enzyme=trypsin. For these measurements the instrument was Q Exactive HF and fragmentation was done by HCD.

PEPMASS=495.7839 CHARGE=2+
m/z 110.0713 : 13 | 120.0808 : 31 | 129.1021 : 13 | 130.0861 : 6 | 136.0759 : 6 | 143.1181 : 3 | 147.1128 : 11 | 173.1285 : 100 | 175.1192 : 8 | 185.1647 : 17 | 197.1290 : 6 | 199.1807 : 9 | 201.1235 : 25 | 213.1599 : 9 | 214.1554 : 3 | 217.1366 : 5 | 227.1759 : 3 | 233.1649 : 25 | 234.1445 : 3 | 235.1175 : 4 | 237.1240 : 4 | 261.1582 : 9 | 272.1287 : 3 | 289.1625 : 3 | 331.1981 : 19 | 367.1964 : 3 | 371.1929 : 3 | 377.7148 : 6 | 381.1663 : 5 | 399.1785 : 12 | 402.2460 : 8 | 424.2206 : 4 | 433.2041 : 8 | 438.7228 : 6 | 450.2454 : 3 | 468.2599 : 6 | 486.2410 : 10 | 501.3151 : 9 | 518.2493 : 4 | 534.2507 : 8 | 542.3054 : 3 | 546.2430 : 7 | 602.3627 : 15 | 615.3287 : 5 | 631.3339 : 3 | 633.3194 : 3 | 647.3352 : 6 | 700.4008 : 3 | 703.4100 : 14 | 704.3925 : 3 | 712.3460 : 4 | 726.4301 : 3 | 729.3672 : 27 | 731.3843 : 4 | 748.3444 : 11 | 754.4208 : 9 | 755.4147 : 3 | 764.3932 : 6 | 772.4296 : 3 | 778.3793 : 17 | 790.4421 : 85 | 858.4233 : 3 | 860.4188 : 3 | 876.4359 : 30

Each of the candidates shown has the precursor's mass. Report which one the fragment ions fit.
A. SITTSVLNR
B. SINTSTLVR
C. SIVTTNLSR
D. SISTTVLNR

It's D: SISTTVLNR. Matched b and y ions: 6 for A, 3 for B, 3 for C and 8 for D.

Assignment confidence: 0.99
Interpreted peaks: 173.1285 is a2 | 175.1192 is y1 | 201.1235 is b2 | 289.1625 is y2 | 371.1929 is b4-18 | 402.2460 is y3 | 501.3151 is y4 | 602.3627 is y5 | 703.4100 is y6 | 772.4296 is y7-18 | 790.4421 is y7